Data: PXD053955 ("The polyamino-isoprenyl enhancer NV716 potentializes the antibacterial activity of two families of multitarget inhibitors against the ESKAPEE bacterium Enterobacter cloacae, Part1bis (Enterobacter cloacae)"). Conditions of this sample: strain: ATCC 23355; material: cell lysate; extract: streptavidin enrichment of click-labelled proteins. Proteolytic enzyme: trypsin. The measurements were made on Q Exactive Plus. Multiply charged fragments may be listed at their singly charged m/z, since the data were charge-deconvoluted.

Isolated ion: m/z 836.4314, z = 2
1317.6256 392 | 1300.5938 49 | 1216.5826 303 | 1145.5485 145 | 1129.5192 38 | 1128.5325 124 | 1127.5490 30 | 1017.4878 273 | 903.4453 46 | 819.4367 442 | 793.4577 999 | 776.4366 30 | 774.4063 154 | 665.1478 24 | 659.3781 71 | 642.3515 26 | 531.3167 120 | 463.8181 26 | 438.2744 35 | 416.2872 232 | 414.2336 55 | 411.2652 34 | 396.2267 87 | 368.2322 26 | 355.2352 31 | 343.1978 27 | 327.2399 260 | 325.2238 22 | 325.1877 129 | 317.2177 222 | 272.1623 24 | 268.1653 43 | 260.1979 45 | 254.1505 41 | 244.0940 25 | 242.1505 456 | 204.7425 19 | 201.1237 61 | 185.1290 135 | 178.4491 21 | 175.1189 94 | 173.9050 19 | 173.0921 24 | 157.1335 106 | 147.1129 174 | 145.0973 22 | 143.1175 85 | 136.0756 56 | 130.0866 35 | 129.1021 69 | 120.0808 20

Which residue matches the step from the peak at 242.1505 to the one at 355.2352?
The gap equals 113.0847 and corresponds to leucine or isoleucine (L/I), which has a residue mass of 113.0841.

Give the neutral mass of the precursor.
A neutral mass of 1670.848 Da follows from (m/z − 1.00728) × 2.

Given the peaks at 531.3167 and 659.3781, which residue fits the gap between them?
A difference of 128.0614 is observed; it matches glutamine (Q), residue mass 128.0586.

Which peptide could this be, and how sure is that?
LAGLTAQNEDQN(deam)VGIK
Reliability: confident, 99%
Other candidates: none close

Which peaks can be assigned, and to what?
129.1021 -> y1-H2O, 130.0866 -> y1-NH3, 145.0973 -> internal-TA-CO, 147.1129 -> y1, 157.1335 -> a2, 173.0921 -> internal-TA, 185.1290 -> b2, 242.1505 -> b3, 244.0940 -> internal-NE, 254.1505 -> internal-GLT-H2O, 260.1979 -> y2, 272.1623 -> internal-GLT, 317.2177 -> y3, 327.2399 -> a4, 343.1978 -> internal-AGLT, 355.2352 -> b4, 414.2336 -> internal-LTAQ, 416.2872 -> y4, 438.2744 -> b5-H2O, 531.3167 -> y5, 642.3515 -> y6-NH3, 659.3781 -> y6, 774.4063 -> y7, 903.4453 -> y8, 1017.4878 -> y9, 1145.5485 -> y10, 1216.5826 -> y11, 1300.5938 -> y12-NH3, 1317.6256 -> y12